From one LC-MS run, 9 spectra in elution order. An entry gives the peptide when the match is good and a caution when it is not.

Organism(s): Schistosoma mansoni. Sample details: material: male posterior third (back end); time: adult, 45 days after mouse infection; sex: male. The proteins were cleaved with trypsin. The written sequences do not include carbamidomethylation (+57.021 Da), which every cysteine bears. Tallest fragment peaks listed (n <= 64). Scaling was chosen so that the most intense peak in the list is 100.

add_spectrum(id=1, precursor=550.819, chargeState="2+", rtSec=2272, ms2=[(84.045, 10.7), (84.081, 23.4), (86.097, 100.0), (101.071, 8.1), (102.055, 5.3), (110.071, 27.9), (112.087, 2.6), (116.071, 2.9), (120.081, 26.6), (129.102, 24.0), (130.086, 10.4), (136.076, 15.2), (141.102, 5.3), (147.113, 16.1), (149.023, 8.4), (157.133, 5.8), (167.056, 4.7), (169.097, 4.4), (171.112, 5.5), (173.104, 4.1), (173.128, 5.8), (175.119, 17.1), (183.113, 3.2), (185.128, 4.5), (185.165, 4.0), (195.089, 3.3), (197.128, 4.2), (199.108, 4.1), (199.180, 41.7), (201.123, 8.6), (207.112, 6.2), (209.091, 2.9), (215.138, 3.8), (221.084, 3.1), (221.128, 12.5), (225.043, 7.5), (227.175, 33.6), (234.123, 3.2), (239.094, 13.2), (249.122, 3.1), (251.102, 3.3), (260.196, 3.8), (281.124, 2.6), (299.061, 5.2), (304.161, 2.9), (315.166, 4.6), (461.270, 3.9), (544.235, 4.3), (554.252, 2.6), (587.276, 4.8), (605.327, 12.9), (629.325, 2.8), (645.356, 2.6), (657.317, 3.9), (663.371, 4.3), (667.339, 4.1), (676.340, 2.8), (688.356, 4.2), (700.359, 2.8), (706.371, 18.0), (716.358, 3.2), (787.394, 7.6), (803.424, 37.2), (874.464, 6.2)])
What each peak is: 147.113 -> y1 +K, 260.196 -> y2 +I, 461.270 -> y4 +SN, 605.327 -> y6 +GS, 706.371 -> y7 +T, 803.424 -> y8 +P, 874.464 -> y9 +A, 227.175 -> b2 +IL, 129.102 -> y1-H2O, 130.086 -> y1-NH3, 688.356 -> y7-H2O, 199.180 -> a2, 141.102 -> internal-AP-CO, 157.133 -> internal-LA-CO, 169.097 -> internal-AP, 171.112 -> internal-PT-CO, 185.128 -> internal-LA, 199.108 -> internal-PT, 315.166 -> internal-SNI, 544.235 -> internal-PTGSSN, 84.081 -> K-NH3 immonium, 86.097 -> L/I immonium
Shortlist:
#1 ILAPTGSSNIK	0.99
Mods: none
Intensity explained: 58%

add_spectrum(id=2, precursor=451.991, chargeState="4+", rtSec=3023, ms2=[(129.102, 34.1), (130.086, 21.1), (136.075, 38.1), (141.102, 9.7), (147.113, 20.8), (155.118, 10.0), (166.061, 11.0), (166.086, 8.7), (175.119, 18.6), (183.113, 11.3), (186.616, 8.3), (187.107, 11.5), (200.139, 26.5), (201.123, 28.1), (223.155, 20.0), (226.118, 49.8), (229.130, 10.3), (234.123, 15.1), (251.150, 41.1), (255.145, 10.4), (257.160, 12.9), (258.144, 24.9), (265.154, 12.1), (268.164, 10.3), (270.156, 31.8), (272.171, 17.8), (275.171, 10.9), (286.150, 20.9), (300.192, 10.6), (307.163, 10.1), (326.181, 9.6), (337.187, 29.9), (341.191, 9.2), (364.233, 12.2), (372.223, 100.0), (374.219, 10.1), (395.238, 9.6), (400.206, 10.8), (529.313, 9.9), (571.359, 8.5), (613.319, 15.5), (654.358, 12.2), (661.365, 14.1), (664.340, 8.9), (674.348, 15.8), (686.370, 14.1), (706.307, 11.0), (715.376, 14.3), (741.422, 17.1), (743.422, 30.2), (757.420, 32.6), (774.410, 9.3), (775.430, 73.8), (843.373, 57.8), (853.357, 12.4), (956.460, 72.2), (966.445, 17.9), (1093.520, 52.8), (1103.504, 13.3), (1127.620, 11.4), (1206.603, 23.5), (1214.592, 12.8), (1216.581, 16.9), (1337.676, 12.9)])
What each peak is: 147.113 -> y1 +K, 275.171 -> y2 +Q, 372.223 -> y3 +P, 186.616 -> y3^2+, 1214.592 -> y10, 664.340 -> y11^2+ +L, 129.102 -> y1-H2O, 130.086 -> y1-NH3, 257.160 -> y2-H2O, 258.144 -> y2-NH3, 200.139 -> a2, 341.191 -> internal-RPS, 364.233 -> internal-LLH, 136.075 -> Y immonium
Shortlist:
#1 NLLHLHRPSYSDPQK	0.90
Mods: none
Intensity explained: 25%

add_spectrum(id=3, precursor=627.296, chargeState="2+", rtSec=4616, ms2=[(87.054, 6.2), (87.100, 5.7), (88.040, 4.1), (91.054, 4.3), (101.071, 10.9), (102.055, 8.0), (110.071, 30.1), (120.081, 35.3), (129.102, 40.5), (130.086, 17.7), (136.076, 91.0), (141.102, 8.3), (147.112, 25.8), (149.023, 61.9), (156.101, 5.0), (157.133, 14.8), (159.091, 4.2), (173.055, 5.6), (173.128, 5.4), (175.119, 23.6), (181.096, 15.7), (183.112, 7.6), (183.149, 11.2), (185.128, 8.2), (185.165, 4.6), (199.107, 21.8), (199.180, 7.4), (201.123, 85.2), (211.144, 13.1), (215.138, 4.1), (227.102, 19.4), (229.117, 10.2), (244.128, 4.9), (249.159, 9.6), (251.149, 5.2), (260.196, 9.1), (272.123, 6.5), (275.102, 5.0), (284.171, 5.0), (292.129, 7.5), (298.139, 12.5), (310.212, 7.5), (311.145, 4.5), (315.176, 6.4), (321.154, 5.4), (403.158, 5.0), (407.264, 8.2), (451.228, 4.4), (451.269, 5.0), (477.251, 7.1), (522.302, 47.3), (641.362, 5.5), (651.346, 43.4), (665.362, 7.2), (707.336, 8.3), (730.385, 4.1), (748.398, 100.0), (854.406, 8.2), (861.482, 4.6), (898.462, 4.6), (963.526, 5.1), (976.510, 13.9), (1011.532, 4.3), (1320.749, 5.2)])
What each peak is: 147.112 -> y1 +K, 260.196 -> y2 +I, 477.251 -> y4 +GC, 707.336 -> y6 +TE, 854.406 -> y7 +F, 173.055 -> b2 +DG, 272.123 -> b3 +V, 129.102 -> y1-H2O, 130.086 -> y1-NH3, 88.040 -> a1, 244.128 -> a3, 101.071 -> Q immonium, 102.055 -> E immonium, 120.081 -> F immonium
Shortlist:
#1 DGVQFTEGCIK	0.90
Mods: only the fixed ones
Intensity explained: 19%

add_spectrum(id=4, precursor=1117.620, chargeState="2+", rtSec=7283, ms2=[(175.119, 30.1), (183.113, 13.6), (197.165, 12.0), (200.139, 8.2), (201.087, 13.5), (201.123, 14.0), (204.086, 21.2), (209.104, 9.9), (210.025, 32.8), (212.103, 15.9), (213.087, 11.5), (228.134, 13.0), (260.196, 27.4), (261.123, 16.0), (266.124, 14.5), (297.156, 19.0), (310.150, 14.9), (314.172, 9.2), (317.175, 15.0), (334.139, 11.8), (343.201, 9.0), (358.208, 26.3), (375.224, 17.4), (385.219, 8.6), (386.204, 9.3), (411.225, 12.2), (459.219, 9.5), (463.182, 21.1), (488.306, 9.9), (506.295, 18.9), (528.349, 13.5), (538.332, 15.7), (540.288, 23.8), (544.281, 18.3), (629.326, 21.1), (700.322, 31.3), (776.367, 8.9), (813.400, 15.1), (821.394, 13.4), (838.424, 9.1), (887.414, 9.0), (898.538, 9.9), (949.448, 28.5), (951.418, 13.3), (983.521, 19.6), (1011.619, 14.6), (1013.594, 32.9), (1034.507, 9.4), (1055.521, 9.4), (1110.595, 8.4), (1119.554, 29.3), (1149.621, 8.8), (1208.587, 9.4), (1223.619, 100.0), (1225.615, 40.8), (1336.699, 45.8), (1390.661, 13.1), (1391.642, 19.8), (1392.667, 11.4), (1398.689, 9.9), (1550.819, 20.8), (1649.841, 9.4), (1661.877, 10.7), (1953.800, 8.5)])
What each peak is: 540.288 -> y4, 700.322 -> y5 +C, 813.400 -> y6 +L, 1055.521 -> y8 +LE, 1223.619 -> y10 +PA, 1336.699 -> y11 +L, 1550.819 -> y13 +TL, 898.538 -> b8, 1011.619 -> b9 +L, 385.219 -> y3-H2O, 386.204 -> y3-NH3, 1661.877 -> y14-NH3, 538.332 -> b5-H2O, 314.172 -> internal-ALE, 411.225 -> internal-PALE
Shortlist:
#1 KINSIQTLLPALELCHQQK	0.90
Mods: only the fixed ones
Intensity explained: 30%

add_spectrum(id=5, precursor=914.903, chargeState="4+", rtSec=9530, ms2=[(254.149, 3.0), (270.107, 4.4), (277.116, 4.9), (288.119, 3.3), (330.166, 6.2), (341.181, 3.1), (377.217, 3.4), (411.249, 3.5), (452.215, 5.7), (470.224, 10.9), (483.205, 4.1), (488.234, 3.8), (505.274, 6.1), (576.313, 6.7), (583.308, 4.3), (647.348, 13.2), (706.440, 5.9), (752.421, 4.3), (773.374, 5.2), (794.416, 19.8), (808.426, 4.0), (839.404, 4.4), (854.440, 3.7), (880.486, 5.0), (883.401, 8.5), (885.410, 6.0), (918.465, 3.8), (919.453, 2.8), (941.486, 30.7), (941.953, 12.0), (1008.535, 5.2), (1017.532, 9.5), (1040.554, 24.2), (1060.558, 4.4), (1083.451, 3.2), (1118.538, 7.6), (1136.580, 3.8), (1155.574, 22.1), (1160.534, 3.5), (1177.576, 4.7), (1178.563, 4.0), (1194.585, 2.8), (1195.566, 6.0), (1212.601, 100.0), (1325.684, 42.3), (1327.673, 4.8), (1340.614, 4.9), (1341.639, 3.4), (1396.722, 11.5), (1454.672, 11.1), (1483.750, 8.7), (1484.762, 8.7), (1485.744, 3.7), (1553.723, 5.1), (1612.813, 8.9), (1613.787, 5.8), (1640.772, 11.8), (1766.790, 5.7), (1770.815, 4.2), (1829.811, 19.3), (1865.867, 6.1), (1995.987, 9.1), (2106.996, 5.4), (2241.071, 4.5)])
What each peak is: 411.249 -> y3 +VHR, 752.421 -> y6 +NNI, 880.486 -> y7 +Q, 1017.532 -> y8 +H, 1177.576 -> y9 +C, 1340.614 -> y10 +Y, 1454.672 -> y11 +N, 1553.723 -> y12 +V, 1640.772 -> y13 +S, 885.410 -> y14^2+ +E, 941.953 -> y15^2+ +I, 1995.987 -> y16 +I, 277.116 -> b2 +EF, 1160.534 -> y9-NH3, 1865.867 -> y15-NH3, 2106.996 -> y17-NH3
Shortlist:
#1 EFYSEADASNCMQQIIESVNYCHQNNIVHR	0.90
Mods: only the fixed ones
Intensity explained: 18%

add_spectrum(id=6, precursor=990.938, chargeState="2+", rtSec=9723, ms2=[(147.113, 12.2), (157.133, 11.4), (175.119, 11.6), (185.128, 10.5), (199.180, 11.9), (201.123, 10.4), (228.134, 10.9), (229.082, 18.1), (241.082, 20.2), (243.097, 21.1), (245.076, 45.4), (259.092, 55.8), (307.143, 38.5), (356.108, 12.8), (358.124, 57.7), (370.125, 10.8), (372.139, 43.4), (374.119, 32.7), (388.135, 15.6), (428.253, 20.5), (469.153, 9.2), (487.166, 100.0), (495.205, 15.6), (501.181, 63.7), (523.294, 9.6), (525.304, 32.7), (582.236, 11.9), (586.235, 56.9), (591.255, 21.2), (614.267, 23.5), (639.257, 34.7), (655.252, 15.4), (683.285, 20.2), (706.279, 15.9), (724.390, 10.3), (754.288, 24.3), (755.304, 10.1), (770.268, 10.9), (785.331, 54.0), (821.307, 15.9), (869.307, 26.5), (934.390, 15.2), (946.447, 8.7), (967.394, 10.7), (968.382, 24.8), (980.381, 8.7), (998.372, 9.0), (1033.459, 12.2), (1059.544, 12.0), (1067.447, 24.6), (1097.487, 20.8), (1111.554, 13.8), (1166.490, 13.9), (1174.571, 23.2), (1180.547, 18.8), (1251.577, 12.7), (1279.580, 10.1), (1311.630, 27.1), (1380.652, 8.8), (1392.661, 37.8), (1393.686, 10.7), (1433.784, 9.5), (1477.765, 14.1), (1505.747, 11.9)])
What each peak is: 147.113 -> y1 +K, 307.143 -> y2 +C, 655.252 -> y6, 243.097 -> b2 +[Acetyl]-AE, 372.139 -> b3 +E, 501.181 -> b4 +E, 614.267 -> b5 +I, 591.255 -> y6-CH4SO, 980.381 -> y9-NH3, 683.285 -> b6-H2O
Shortlist:
#1 [Acetyl]-AEEEISALVIDNGSGM[Oxidation]CK	0.90
Mods: acetylation on the N-terminus and oxidation on M16
Intensity explained: 19%

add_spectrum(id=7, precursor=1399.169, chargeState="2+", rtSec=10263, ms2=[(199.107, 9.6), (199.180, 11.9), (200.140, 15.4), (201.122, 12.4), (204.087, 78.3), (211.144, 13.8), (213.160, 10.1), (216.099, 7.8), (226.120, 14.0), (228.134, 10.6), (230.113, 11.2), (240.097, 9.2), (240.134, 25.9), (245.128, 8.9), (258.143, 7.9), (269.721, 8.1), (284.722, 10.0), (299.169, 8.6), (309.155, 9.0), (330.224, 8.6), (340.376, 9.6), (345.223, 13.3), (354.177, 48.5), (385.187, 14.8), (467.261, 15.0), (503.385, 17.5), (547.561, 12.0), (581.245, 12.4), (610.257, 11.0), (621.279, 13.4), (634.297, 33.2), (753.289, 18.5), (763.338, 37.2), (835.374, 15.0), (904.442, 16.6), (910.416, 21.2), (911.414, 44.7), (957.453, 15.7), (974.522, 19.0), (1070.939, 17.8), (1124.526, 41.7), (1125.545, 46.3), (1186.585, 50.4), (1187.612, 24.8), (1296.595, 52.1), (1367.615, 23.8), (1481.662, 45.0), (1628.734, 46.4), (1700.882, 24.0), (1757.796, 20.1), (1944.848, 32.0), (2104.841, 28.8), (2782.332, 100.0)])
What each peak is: 345.223 -> y3 +GLR, 634.297 -> y5 +CE, 763.338 -> y6 +E, 910.416 -> y7 +F, 1124.526 -> y9 +TI, 1296.595 -> y11 +GD, 1367.615 -> y12 +A, 1481.662 -> y13 +N, 1628.734 -> y14 +F, 1944.848 -> y17 +STQ, 1757.796 -> b17-NH3, 199.180 -> a2, 240.134 -> internal-PAA, 299.169 -> internal-ANL, 354.177 -> internal-PAAN, 467.261 -> internal-PAANL
Shortlist:
#1 LLPAANLCSTQFNAGDTIFECEGLR	0.90
Mods: only the fixed ones
Intensity explained: 39%

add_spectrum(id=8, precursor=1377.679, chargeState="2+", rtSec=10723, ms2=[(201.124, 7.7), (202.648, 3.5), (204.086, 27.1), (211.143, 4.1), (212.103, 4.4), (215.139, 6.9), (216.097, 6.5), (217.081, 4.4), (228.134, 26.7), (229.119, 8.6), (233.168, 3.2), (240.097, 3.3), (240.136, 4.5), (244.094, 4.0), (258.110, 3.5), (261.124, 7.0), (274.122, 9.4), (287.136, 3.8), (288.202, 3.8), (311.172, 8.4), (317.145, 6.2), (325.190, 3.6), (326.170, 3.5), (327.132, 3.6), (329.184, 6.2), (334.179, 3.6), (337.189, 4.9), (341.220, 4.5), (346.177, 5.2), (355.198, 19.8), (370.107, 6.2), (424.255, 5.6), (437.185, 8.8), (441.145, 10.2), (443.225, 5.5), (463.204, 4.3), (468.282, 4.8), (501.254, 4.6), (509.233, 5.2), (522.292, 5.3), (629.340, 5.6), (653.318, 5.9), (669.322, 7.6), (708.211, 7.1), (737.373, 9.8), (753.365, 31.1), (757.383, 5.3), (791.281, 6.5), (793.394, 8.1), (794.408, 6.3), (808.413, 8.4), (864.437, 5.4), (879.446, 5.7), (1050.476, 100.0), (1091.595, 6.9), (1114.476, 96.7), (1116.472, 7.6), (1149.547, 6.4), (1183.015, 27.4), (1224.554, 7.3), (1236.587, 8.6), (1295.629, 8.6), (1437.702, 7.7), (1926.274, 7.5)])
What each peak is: 522.292 -> y4, 669.322 -> y5 +M[Oxidation], 1114.476 -> y9, 228.134 -> b2 +IN, 341.220 -> b3 +L, 793.394 -> y7-CH4SO, 1050.476 -> y9-CH4SO, 1149.547 -> y10-CH4SO, 424.255 -> b4-H2O, 737.373 -> b7-NH3, 794.408 -> b8-NH3, 311.172 -> internal-NLT-H2O, 317.145 -> internal-TNT, 329.184 -> internal-NLT, 355.198 -> internal-PGSL, 443.225 -> internal-NLTN, 468.282 -> internal-PGSLI, 708.211 -> internal-PCGMM[Oxidation]D
Shortlist:
#1 INLTNTPGSLITQTSVPCGMM[Oxidation]DFLK	0.55
#2 another sequence or form	0.45

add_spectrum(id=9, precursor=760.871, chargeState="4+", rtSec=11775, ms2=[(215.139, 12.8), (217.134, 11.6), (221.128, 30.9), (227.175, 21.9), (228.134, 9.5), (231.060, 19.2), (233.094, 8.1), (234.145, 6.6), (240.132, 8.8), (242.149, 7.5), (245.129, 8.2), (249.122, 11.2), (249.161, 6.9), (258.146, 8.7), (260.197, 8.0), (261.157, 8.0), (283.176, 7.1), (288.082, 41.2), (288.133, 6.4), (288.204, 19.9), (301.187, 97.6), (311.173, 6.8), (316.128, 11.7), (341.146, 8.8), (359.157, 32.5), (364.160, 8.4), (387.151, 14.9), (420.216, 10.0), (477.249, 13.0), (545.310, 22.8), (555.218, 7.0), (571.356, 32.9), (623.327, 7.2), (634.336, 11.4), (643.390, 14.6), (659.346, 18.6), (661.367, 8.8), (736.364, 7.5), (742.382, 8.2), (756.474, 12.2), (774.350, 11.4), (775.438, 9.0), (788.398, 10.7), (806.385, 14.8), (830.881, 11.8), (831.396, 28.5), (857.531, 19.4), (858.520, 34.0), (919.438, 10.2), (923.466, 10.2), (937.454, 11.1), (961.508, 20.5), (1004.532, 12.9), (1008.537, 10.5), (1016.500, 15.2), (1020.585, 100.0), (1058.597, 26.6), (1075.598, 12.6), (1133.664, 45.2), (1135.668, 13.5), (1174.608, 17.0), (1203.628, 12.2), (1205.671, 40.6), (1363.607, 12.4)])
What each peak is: 301.187 -> y3 +PGK, 545.310 -> y5 +PF, 659.346 -> y6 +N, 806.385 -> y7 +M[Oxidation], 775.438 -> b7, 634.336 -> b11^2+, 830.881 -> b14^2+ +YDD, 283.176 -> y3-H2O, 742.382 -> y7-CH4SO, 1016.500 -> y9-NH3
Shortlist:
#1 GIKPEHIITM[Oxidation]MYDDIAYNLM[Oxidation]NPFPGK	0.45
#2 GIKPEHIITMM[Oxidation]YDDIAYNLM[Oxidation]NPFPGK	0.45
These differ only in where the modification sits.